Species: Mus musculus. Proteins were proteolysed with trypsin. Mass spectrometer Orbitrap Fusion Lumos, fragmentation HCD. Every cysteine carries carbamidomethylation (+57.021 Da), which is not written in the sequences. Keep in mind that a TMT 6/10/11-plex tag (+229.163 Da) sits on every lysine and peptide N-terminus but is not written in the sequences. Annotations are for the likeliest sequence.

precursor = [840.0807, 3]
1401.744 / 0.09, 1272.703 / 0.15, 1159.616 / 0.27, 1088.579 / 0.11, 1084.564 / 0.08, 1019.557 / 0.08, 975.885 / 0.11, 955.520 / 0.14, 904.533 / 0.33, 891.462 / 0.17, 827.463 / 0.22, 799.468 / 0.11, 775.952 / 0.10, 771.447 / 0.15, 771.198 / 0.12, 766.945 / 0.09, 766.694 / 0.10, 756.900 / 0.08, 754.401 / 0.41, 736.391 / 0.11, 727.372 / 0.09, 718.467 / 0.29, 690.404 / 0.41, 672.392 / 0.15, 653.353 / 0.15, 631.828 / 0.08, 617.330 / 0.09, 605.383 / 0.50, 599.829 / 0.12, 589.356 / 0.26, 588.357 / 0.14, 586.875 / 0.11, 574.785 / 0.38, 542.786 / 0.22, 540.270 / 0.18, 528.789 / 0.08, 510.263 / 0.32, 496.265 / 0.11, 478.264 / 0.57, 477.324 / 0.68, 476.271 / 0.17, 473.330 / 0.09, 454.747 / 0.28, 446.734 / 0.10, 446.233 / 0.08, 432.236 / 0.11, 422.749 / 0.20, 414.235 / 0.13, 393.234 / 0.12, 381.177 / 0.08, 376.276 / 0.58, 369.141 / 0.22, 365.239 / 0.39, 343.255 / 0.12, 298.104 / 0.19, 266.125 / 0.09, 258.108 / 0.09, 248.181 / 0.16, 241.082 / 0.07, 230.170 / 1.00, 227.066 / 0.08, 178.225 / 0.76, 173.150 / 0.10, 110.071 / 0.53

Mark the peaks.
y1 (376.28), y2 (477.32), y3 (605.38), y4 (718.47), y6 (904.53), y7 (1019.56), b1 (393.23), b2 (540.27), b3 (653.35), b4 (754.40), b5 (891.46), b5++ (446.23), b6++ (510.26), b7++ (574.79), y3-NH3 (588.36), y8-H3PO4 (1088.58), y9-H3PO4 (1159.62), y10-H3PO4 (1272.70), y11-H3PO4 (1401.74), b2-CH4SO (476.27), b3-CH4SO (589.36), b4-CH4SO (690.40), b4-H2O (736.39), b5-CH4SO (827.46), b6-CH4SO (955.52), b7-CH4SO (1084.56), a1 (365.24), internal QE (258.11), internal HQ (266.13), imm. H (110.07), whole tag (230.17)

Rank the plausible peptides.
YM[+15.9949]LTHQELAS[+79.9663]DGEIQTK
Estimated probability: 0.99